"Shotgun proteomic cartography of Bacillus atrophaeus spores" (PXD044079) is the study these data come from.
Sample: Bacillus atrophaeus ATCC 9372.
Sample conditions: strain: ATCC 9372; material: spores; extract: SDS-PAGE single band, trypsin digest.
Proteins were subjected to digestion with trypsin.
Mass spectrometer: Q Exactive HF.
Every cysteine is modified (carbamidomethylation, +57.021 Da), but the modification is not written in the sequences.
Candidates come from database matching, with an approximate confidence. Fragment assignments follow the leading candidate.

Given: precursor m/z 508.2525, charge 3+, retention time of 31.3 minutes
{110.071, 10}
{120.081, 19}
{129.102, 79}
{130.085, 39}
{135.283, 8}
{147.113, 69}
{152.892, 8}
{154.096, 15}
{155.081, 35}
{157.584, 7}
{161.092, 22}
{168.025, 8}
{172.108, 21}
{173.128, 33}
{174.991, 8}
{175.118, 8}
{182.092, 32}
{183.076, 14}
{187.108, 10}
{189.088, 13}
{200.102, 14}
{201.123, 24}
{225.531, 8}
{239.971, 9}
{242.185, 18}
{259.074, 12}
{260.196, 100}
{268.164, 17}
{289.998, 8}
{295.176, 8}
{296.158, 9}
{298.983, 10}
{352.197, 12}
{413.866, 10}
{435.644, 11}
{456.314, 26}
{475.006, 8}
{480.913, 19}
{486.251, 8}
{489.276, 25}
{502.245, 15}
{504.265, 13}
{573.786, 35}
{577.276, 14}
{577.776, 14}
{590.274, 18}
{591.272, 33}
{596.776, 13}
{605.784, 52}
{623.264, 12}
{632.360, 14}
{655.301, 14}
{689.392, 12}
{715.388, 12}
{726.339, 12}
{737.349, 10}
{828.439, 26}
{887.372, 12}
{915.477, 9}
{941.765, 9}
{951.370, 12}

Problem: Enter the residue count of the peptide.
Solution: A total of 14 residues.

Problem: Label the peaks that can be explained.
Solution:
y(1)	147.113
y(2)	260.196
y(4)	504.265
y(5)	632.360
y(10)++	577.276
y(11)++	605.784
b(2)	200.102
y(1)-H2O	129.102
y(1)-NH3	130.085
y(2)-H2O	242.185
y(4)-H2O	486.251
y(11)-CH4SO++	573.786
y(11)-H2O++	596.776
b(2)-H2O	182.092
b(2)-NH3	183.076
b(3)-H2O	295.176
b(3)-NH3	296.158
b(4)-H2O	352.197
b(7)-H2O	655.301
b(8)-H2O	726.339
a(2)	172.108
prec-H2O+++	502.245
int ST-CO	161.092
int ST	189.088
y(10)++ M+1	577.776

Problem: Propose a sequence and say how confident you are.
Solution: QAIGSTDAM(ox)KEDLK, 99%

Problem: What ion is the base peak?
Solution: Ion: y(2). m/z: 260.196. Corresponds to the last 2 residues (LK), charge 1+.

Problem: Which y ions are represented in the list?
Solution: y1, y2, y4, y5, y10 and y11.

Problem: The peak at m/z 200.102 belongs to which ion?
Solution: The peak at m/z 200.102 is assigned to b(2), which represents the first 2 residues (QA), charge 1+.

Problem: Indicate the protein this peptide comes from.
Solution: Trigger factor (tig, A0ABM5LZT8), residues 399 to 412.